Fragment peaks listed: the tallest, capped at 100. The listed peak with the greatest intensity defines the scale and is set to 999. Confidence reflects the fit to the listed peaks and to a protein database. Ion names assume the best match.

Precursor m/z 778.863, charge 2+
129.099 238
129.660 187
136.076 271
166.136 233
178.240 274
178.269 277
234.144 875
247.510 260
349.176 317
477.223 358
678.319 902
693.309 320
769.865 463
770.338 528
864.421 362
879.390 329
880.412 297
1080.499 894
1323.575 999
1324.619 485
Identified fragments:
- 234.14: y2
- 349.18: y3
- 477.22: y4
- 678.32: b6
- 693.31: y6
- 769.87: precursor-H2O++
- 770.34: precursor-NH3++
- 864.42: b8
- 879.39: y8
- 1080.50: b10
- 1323.58: b12
Peptide call: RDGVLDSVTDQDSK with a sodium ion in place of a proton (+21.982 Da) (unlocalised) (prob. 40%)
Measured neutral mass: 1555.711 Da

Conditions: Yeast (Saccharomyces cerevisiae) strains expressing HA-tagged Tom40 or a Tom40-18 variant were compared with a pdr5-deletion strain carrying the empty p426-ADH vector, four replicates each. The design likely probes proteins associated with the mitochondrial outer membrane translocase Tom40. Sample details: organism: Saccharomyces cerevisiae. Proteins were subjected to digestion with trypsin. Fragmented by HCD.